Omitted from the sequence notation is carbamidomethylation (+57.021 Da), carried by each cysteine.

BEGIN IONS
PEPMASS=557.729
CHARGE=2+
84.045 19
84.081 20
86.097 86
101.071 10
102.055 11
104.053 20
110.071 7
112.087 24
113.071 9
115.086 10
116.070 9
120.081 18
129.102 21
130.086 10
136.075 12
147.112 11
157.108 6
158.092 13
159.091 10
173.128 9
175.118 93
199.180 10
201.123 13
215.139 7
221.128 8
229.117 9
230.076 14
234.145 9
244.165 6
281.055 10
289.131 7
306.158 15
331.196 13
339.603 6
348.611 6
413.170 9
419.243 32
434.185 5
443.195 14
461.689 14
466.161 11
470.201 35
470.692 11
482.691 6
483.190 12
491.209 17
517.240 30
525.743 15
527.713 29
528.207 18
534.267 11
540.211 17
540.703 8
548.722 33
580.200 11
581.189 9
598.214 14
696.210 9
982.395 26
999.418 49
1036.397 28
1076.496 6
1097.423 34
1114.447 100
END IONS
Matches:
* DNLAEDIMR + a calcium ion in place of two protons (+37.947 Da) (site open) [90%]
From protein: Vimentin (Vim, P31000); Position in protein: 176-184; Organism: Rattus norvegicus
Identified fragments: immonium L/I = 86.097; immonium M = 104.053; immonium R-17 = 112.087; y1-18 = 157.108; y1-17 = 158.092; y1 = 175.118; int. DI-28 = 201.123; int. DI = 229.117; b2 = 230.076; y2-17 = 289.131; y2 = 306.158; y3 = 419.243; y7-18(2+) = 434.185; y7(2+) = 443.195; int. NLAE[Cation:Ca] = 466.161; y8-18(2+) = 491.209; y4-17 = 517.240; y4 = 534.267; precursor-18(2+) = 548.722; b5 = 581.189; b6 = 696.210; y8-17 = 982.395; y8 = 999.418; precursor = 1114.447

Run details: The sample was taken from Rattus norvegicus. Sample details: material: bone marrow mesenchymal stem cells (lysate); pull-down: IgG control; extract: immunoprecipitate. Protein digestion was performed with trypsin. Spectra from Q Exactive. Processing: isotope clusters collapsed and converted to charge 1; other peaks left as measured.